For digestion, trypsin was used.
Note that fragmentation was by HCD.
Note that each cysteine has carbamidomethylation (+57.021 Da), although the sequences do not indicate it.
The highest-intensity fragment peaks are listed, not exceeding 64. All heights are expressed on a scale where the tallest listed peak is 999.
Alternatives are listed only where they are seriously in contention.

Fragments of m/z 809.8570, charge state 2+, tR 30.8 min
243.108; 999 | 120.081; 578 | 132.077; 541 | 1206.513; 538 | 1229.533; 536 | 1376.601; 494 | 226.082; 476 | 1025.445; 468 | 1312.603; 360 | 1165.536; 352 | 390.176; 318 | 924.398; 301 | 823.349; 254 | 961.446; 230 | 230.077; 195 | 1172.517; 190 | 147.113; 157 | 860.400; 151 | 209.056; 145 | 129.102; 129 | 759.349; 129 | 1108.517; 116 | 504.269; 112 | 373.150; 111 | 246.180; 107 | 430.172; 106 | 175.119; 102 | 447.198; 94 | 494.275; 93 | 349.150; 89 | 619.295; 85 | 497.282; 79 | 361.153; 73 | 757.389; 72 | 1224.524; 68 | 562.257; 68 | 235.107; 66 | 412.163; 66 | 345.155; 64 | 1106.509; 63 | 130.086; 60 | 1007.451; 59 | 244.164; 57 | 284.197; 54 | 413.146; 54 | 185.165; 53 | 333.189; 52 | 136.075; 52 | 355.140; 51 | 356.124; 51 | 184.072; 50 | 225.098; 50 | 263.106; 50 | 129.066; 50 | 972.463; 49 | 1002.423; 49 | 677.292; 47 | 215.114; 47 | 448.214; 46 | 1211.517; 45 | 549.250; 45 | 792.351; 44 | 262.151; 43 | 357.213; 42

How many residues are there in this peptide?
14 residues long.

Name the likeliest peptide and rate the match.
NQFGFTTGM[Oxidation]DEEVK
Probability: 99%

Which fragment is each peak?
243.108 b2, 120.081 immonium F, 1229.533 y11, 1376.601 y12, 226.082 b2-NH3, 1025.445 y9, 1312.603 y12-CH4SO, 1165.536 y11-CH4SO, 390.176 b3, 924.398 y8, 823.349 y7, 961.446 y9-CH4SO, 1172.517 y10, 147.113 y1, 860.400 y8-CH4SO, 129.102 y1-H2O, 759.349 y7-CH4SO, 1108.517 y10-CH4SO, 504.269 y4, 373.150 b3-NH3, 246.180 y2, 430.172 b4-NH3, 447.198 b4, 619.295 y5, 130.086 y1-NH3, 225.098 b2-H2O, 215.114 a2, 1211.517 y11-H2O, 357.213 y3-H2O

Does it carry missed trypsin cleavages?
Count: 0.

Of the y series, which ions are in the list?
y1, y2, y4, y5, y7, y8, y9, y10, y11 and y12.